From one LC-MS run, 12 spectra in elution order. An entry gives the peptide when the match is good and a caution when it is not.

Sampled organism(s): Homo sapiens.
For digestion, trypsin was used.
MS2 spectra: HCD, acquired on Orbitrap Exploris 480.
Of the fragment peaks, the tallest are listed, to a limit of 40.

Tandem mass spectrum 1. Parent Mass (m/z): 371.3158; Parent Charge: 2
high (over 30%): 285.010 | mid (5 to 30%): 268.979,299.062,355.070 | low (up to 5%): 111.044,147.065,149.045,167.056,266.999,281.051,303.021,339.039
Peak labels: -
Possible sequences: unknown

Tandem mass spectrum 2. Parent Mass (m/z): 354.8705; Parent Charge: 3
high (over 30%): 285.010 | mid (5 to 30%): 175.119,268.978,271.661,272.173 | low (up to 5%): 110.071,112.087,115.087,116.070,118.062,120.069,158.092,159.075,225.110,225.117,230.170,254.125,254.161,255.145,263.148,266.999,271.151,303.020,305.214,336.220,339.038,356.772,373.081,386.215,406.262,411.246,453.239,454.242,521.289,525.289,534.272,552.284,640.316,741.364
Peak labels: {"112.087": "R-NH3 immonium", "158.092": "y1-NH3", "175.119": "y1", "263.148": "y5-NH3++", "271.151": "internal GRG", "271.661": "y5++", "305.214": "intact tag", "406.262": "b1", "521.289": "b2", "525.289": "y5-NH3", "640.316": "y6-NH3"}
Possible sequences:
1. [TMTpro]-TDPGRGR - 0.40

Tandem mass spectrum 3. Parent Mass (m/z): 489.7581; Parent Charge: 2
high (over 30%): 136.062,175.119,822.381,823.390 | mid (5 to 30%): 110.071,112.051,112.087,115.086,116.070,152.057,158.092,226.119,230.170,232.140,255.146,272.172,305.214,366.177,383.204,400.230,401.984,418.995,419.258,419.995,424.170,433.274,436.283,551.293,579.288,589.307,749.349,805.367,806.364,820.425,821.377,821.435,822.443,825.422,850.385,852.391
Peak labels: {"112.087": "R-NH3 immonium", "158.092": "y1-NH3", "175.119": "y1", "226.119": "internal GPA", "305.214": "intact tag", "383.204": "y4-NH3", "400.230": "y4", "551.293": "a3", "579.288": "b3"}
Possible sequences:
1. [TMTpro]-GC[Carbamidomethyl]GGPAR - 0.30

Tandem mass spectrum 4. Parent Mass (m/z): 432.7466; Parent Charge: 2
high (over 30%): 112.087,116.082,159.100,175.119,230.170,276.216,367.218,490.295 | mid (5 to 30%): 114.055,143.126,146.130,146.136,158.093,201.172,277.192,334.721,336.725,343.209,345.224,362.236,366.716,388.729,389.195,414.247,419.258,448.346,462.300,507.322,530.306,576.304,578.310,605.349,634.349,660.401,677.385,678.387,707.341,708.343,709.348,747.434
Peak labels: -
Possible sequences: no confident match

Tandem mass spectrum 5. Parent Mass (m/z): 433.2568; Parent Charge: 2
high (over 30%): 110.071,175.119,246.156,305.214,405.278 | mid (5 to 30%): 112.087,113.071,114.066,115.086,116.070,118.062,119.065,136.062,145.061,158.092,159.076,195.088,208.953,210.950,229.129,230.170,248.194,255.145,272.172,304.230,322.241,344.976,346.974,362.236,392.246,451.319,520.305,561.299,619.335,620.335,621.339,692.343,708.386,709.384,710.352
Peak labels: -
Possible sequences: not identified

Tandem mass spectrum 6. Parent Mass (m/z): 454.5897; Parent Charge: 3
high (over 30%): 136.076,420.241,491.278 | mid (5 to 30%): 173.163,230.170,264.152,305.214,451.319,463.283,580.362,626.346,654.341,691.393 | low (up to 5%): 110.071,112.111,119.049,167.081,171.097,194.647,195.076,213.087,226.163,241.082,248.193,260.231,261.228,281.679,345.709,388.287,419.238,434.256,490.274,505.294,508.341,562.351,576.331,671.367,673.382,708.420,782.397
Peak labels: {"136.076": "Y immonium", "226.163": "y1++", "305.214": "intact tag", "345.709": "y4-H2O++", "434.256": "b1", "451.319": "y1", "463.283": "a2", "491.278": "b2", "508.341": "y2", "626.346": "a3", "654.341": "b3", "691.393": "y4-NH3", "708.420": "y4"}
Possible sequences:
1. [TMTpro]-EGYAEGK[TMTpro] - 0.50

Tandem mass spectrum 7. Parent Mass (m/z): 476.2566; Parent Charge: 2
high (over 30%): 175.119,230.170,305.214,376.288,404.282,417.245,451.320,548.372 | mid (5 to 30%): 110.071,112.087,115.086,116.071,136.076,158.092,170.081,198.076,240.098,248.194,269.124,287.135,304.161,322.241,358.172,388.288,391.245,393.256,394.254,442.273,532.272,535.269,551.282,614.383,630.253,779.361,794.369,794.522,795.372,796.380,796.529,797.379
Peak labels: -
Possible sequences: no reliable match

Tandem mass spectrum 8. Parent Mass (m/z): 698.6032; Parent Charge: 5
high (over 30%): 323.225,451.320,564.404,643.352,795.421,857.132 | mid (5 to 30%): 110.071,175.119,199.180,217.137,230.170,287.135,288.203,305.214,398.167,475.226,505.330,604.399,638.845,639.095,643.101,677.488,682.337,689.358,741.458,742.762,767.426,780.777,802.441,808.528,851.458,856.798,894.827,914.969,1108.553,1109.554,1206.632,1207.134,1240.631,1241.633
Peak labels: -
Possible sequences: none found

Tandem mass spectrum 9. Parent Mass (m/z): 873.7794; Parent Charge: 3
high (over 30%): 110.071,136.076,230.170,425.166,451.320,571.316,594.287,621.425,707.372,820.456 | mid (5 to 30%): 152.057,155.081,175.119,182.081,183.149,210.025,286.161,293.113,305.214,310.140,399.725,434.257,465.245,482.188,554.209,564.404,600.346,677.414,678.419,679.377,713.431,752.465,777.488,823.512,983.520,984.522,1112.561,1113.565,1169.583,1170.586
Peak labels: -
Possible sequences: no confident match

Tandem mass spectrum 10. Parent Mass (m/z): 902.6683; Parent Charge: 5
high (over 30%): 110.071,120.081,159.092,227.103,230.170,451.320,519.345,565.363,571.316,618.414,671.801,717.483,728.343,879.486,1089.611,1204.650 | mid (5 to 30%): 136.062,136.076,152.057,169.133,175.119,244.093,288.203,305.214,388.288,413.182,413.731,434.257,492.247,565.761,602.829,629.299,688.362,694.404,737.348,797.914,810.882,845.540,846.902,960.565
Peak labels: -
Possible sequences: unidentified

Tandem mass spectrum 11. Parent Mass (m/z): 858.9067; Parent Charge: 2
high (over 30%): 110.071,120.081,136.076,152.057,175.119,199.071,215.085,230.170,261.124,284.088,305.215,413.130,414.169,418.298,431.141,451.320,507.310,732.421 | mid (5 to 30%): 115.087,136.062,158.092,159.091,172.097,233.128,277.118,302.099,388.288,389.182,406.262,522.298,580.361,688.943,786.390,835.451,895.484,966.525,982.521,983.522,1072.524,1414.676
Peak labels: -
Possible sequences: none found

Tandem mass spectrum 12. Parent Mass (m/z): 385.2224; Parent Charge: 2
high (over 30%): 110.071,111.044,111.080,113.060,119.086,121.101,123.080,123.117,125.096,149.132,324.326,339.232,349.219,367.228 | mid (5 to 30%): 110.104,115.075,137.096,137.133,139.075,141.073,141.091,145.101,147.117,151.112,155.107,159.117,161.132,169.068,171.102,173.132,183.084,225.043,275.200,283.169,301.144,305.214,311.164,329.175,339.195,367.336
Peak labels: -
Possible sequences: not identified